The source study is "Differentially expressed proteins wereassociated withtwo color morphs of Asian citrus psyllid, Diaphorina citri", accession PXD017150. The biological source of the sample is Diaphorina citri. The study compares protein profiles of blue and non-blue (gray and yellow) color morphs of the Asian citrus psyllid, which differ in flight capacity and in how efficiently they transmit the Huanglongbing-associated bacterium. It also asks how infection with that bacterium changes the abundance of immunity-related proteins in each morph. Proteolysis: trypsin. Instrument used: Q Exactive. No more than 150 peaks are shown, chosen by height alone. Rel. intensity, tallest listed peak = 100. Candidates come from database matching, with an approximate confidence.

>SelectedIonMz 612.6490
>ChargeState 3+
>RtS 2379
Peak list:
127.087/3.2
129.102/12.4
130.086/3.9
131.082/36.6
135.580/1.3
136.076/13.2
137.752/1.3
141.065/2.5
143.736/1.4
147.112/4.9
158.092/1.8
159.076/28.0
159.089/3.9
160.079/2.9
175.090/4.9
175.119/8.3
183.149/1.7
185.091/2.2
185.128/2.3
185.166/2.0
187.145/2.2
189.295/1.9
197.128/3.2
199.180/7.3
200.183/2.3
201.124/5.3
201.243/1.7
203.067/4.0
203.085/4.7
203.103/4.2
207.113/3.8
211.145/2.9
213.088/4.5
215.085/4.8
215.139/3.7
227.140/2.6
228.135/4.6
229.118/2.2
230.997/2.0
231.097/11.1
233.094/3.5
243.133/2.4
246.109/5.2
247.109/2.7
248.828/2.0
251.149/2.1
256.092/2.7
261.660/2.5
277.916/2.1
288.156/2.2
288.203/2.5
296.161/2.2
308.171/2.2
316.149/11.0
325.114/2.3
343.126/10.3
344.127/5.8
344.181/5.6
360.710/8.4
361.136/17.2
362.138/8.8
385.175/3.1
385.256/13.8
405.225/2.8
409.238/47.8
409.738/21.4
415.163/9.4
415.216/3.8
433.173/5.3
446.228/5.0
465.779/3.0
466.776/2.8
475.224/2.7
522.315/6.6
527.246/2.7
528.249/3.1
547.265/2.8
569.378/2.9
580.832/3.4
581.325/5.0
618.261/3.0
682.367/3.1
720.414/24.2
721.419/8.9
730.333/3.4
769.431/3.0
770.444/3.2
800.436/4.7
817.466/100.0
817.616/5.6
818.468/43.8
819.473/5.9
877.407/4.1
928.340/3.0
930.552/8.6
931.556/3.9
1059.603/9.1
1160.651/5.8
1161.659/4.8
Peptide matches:
1. SASDIAMTELPPTHPIR (0.99)
Modifications: none | Chemical formula: C79H130N22O26S | Calculated mass: 1834.9247 Da | Precursor mass error: +0.2 ppm | Intensity explained: 76% | Order not shown by the fragments: S1-A2, I5-M7, P12-T13
Fragment matches: a2 = 131.082, b2-H2O = 141.065, y1-NH3 = 158.092, b2 = 159.076, b2 13C = 160.079, int(AM-CO) = 175.090, y1 = 175.119, int(LP-CO) = 183.149, int(IA) = 185.128, int(DI-CO) = 201.124, int(SD) = 203.067, int(AM) = 203.085, int(TE-CO) = 203.103, int(LP) = 211.145, int(TE-H2O) = 213.088, int(MT-H2O) = 215.085, int(EL-CO) = 215.139, int(DI) = 229.118, int(TE) = 231.097, int(MT) = 233.094, int(EL) = 243.133, b3 = 246.109, y4^2+ = 261.660, y2 = 288.203, int(PPT) = 296.161, int(SDI) = 316.149, b4-H2O = 343.126, int(MTE-H2O) = 344.127, int(TEL) = 344.181, y6^2+ = 360.710, b4 = 361.136, int(MTE) = 362.138, y3 = 385.256, y7^2+ = 409.238, y7^2+ 13C = 409.738, int(AMTE) = 433.173, y8^2+ = 465.779, int(MTEL) = 475.224, y4 = 522.315, b6-H2O = 527.246, y6 = 720.414, y6 13C = 721.419, y7-NH3 = 800.436, y7 = 817.466, y7 13C = 818.468, y7 13C2 = 819.473, y8 = 930.552, y8 13C = 931.556, y9 = 1059.603, y10 = 1160.651, y10 13C = 1161.659